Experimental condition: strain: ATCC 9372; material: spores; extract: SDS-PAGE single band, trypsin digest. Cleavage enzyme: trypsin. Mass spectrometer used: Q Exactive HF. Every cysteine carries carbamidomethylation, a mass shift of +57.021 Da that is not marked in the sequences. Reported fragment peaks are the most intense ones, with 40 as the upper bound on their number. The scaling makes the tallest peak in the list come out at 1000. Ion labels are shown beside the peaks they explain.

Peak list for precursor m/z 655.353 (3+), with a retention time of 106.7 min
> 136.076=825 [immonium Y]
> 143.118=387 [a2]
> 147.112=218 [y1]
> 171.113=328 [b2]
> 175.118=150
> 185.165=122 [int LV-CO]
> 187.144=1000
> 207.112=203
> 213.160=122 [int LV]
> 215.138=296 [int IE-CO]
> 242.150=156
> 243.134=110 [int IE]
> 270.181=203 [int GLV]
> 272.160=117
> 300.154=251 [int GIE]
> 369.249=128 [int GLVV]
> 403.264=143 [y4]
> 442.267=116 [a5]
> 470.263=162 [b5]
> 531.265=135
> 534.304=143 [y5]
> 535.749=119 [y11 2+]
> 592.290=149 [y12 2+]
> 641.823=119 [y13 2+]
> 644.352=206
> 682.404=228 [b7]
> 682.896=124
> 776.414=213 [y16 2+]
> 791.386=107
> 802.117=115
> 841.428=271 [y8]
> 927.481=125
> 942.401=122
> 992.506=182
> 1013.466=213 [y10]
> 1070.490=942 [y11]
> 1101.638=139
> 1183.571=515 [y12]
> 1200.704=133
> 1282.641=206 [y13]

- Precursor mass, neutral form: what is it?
  Take the m/z, subtract 1.00728, multiply what remains by 3, and you get 1963.037 Da.

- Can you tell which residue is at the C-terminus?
  Lysine (K).

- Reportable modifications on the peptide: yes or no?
  None to report.

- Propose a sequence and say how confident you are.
  LGIEGLVVIGGDGSYMGAKK (prob. 0.98)

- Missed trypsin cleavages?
  1; cleavage was missed after K19.

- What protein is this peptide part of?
  ATP-dependent 6-phosphofructokinase (pfkA, A0ABM5LZW5), residues 92 to 111.